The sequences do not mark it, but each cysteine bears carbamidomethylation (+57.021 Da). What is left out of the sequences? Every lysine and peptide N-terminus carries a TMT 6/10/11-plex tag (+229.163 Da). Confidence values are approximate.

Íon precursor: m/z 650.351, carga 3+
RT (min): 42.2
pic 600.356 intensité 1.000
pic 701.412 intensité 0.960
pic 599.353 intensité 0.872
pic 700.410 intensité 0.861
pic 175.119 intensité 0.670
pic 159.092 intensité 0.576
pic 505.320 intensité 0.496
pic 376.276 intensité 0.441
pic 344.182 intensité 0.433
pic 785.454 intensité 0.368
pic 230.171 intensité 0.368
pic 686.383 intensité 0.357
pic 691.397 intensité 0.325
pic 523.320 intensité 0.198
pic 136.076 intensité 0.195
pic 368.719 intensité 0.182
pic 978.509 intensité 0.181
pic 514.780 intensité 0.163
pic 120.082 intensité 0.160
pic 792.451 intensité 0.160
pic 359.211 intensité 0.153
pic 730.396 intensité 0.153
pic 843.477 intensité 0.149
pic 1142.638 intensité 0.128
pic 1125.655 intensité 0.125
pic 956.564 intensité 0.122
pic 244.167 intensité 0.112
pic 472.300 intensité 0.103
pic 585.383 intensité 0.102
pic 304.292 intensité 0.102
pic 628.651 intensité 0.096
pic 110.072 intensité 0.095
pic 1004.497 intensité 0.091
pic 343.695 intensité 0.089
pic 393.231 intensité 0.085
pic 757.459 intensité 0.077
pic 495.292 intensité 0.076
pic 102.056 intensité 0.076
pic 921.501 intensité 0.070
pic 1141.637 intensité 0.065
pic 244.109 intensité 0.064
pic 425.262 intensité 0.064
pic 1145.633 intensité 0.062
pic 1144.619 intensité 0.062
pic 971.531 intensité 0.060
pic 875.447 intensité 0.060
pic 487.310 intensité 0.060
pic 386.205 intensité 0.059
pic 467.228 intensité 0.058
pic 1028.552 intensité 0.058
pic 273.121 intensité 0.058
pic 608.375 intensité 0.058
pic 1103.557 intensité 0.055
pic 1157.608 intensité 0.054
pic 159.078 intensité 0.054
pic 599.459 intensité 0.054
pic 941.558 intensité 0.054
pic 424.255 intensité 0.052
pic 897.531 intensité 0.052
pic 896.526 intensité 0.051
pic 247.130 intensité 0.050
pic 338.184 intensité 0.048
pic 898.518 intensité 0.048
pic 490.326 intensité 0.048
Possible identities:
- HGVYVWGETWEK - 99%
Modifications: only the fixed ones | Elemental formula: C87[13C]8H135N19[15N]2O23 | Monoisotopic mass: 1948.0249 Da | Share of listed intensity explained: 37% | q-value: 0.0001 | Organism: Rattus norvegicus | Neutral mass: 1948.031 Da
Fragment matches: immonium W = 159.092, y2 = 505.320, y1 = 376.276, b5 = 785.454, whole tag = 230.171, b4 = 686.383, y3 = 691.397, b3 = 523.320, immonium Y = 136.076, y6 = 978.509, b7++ = 514.780, y4 = 792.451, immonium H = 110.072, b4++ = 343.695, b5++ = 393.231, a5 = 757.459, immonium E = 102.056, b6 = 971.531, y2-H2O = 487.310, b7 = 1028.552, b8 = 1157.608, b2 = 424.255

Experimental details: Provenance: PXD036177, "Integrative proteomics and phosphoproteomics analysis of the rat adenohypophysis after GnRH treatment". Origin (species): Rattus norvegicus. Enzyme used for proteolysis: trypsin. Run on Q Exactive HF, fragmented with HCD.